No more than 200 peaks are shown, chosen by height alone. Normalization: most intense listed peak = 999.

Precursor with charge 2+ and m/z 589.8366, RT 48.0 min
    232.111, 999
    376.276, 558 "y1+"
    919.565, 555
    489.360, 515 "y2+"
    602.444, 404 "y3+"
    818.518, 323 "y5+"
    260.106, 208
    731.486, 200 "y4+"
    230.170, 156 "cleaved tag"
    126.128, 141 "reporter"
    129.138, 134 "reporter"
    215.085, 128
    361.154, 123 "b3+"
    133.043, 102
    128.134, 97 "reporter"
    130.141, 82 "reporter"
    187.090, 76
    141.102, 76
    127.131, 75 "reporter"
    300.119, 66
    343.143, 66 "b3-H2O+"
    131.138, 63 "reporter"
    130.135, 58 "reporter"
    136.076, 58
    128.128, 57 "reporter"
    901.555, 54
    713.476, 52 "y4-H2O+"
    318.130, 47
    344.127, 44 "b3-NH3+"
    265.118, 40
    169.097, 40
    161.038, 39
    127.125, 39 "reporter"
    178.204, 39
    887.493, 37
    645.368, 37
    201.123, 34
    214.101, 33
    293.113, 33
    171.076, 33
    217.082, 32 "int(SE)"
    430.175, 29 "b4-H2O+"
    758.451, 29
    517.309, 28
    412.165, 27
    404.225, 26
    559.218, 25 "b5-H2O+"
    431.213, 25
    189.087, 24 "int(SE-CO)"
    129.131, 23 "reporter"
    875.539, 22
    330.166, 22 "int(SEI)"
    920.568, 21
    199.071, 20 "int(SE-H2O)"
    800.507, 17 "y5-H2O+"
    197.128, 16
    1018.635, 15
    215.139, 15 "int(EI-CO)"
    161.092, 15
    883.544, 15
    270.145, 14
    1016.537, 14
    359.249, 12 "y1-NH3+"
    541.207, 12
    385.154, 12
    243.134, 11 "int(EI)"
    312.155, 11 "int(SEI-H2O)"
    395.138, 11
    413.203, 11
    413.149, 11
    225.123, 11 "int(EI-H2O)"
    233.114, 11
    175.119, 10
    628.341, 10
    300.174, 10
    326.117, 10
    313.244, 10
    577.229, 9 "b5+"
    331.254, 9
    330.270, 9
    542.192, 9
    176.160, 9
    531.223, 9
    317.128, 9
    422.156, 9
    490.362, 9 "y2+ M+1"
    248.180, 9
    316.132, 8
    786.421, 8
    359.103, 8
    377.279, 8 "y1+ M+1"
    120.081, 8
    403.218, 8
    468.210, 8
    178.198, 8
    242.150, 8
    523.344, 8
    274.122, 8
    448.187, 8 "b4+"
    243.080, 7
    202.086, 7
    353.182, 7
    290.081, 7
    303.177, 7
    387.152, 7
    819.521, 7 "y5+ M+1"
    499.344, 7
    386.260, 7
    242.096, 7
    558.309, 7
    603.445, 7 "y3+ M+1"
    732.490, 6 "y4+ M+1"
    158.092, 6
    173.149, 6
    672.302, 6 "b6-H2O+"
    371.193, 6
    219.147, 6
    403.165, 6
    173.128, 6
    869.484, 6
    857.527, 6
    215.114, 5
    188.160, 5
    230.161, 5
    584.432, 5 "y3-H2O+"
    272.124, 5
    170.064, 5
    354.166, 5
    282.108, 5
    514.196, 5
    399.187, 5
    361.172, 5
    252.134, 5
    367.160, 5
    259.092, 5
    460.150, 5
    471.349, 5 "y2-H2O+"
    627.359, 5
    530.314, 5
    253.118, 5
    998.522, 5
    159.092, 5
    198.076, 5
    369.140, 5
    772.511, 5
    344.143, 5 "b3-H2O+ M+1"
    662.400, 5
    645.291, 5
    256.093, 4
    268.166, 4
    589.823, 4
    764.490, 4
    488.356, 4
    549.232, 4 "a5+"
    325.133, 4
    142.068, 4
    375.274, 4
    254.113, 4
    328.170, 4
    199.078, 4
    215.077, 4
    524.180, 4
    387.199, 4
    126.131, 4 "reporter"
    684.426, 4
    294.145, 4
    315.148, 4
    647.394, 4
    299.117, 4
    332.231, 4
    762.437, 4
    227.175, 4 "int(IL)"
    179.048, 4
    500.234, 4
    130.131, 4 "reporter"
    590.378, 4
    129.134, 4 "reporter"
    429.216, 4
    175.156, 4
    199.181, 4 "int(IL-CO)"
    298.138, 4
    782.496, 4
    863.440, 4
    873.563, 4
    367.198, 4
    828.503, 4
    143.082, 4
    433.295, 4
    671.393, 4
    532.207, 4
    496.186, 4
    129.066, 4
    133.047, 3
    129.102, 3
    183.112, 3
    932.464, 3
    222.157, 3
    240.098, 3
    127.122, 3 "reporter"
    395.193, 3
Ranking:
- NM[Oxidation]VSEILK[TMT6plex]: near certain
Mods: oxidation on M2 and a TMT 6/10/11-plex tag on K8 | Formula: C48[13C]4H92N11[15N]O16S | Calculated mass: 1177.6580 Da | Precursor mass error: +0.6 ppm | Share of listed intensity explained: 49% | Neutral mass: 1177.659 Da | Stretches of unproven order: N1-V3

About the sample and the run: This sample is of Mus musculus origin. Conditions of this sample: run type: fraction series; material: liver; genotype: Hlcs floxed; time: 24 h fasted; tmt mix: eGFP-injected control and iCre-injected Hlcs liver knockout; fraction: 18. Enzyme: trypsin. Setup: Orbitrap Fusion Lumos, HCD.